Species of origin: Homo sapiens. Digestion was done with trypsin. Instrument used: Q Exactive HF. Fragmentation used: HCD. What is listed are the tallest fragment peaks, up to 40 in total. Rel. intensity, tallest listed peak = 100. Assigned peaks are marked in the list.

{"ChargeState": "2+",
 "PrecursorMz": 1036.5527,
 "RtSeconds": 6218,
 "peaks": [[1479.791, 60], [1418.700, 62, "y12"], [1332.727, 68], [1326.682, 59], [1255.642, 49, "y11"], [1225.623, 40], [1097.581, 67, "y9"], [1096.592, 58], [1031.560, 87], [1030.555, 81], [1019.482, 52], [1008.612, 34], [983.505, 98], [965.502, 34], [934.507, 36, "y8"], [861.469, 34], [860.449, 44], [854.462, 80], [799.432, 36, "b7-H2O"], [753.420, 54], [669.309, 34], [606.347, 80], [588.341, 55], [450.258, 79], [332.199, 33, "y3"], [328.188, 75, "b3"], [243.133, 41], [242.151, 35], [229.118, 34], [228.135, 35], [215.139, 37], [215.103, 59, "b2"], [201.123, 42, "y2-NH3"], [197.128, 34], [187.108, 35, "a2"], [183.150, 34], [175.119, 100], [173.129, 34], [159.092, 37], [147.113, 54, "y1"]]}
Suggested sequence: DVLVNIYSAYIDNFLNAK (confidence 0.90)
Elemental formula: C96H146N22O29; Calculated mass: 2071.0626 Da; Precursor mass error: +13.6 ppm; Intensity explained: 26%; Bond coverage: 8 of 17; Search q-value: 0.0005; Neutral mass: 2071.091 Da; Residues the ladder does not order: D1-V2, V4-I6, S8-A9, I11-L15, N16-A17